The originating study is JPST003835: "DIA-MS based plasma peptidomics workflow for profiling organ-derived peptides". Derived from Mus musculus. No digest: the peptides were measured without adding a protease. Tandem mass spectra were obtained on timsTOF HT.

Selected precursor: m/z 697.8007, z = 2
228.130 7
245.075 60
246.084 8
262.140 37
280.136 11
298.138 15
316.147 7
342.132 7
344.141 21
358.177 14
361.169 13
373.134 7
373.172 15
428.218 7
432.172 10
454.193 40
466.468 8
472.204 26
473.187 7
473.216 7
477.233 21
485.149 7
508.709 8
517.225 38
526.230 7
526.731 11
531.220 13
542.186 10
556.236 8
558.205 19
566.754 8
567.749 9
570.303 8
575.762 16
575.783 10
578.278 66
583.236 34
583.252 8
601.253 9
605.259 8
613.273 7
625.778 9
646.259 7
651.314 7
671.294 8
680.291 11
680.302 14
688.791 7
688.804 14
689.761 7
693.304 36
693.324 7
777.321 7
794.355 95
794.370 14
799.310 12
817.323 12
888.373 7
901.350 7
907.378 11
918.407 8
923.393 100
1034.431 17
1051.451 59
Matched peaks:
b2 245.075
y2 262.140
a3 316.147
b3 344.141
y3-NH3 373.172
internal DTSQ 432.172
b4-H2O 454.193
b4 472.204
y4 477.233
y9-H2O 2+ 517.225
y9 2+ 526.230
y10-H2O 2+ 566.754
y10 2+ 575.762
y5 578.278
b5-H2O 583.236
b5 601.253
prec-H2O 2+ 688.791
y6 693.304
y7-NH3 777.321
y7 794.355
b7-H2O 799.310
b7 817.323
b8-NH3 901.350
y8 923.393
y9-NH3 1034.431
y9 1051.451
Best match: EDVQETDTSQKD
Probability: 0.99
Mods: none
Elemental formula: C54H87N15O28
Matched intensity: 68%
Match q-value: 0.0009
Observed mass: 1393.587 Da
Residues whose order the peaks leave open: E1-D2, S9-Q10, K11-D12